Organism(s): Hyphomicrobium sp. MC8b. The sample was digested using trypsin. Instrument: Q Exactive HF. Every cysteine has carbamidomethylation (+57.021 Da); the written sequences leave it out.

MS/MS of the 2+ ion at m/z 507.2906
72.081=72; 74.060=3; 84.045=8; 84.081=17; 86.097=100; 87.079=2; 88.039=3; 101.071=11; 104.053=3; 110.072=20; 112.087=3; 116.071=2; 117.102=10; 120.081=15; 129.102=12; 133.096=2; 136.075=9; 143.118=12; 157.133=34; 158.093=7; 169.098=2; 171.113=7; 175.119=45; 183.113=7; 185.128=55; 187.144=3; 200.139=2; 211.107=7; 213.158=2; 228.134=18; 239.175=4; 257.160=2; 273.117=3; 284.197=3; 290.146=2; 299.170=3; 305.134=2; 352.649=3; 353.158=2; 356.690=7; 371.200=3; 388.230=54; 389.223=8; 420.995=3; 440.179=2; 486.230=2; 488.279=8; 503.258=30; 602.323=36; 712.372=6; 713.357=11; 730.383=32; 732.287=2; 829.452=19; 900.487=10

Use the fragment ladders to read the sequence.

With a charge of 2+, the precursor at m/z 507.2906 amounts to 1012.567 Da as a neutral molecule.

Stepping through the y ions from the C-terminus, beginning from water plus a proton (19.018):
y1 175.119: +156.101 = R
y? 388.230: +213.111 = a gap, perhaps G + R, or N + V
y? 503.258: +115.028 = D
y? 602.323: +99.065 = V
y? 730.383: +128.060 = Q
y? 829.452: +99.069 = V
y? 900.487: +71.035 = A
Delta (MH+ - last y): 113.09 = L/I

b series, N-terminal residue first, counted from a proton (1.007):
b2 185.128: +184.121 = a gap, perhaps A + L/I
b3 284.197: +99.069 = V

The steps fix LAVQVD{213.111}R, where a mass stands for residues that they leave open. L = Leu or Ile.

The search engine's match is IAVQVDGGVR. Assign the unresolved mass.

GGV accounts for the 213.111 gap (calc. 213.111).
Whole peptide: calculated 1012.567 Da, measured 1012.567.

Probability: 0.99
Fragment matches: 86.097 (imm(L/I)), 72.081 (imm(V)), 185.128 (b2), 388.230 (y4), 175.119 (y1), 602.323 (y6), 157.133 (a2), 730.383 (y7), 503.258 (y5), 829.452 (y8), 228.134 (int. VQ), 143.118 (int. AV-CO), 713.357 (y7-NH3), 101.071 (imm(Q)), 900.487 (y9), 84.045 (imm(Q-NH3)), 158.093 (y1-NH3), 356.690 (y7-H2O++), 171.113 (int. AV), 712.372 (y7-H2O), 88.039 (imm(D)), 299.170 (int. AVQ), 284.197 (b3), 112.087 (imm(R-NH3)), 371.200 (y4-NH3), 257.160 (y2-NH3), 200.139 (int. VQ-CO), 486.230 (y5-NH3)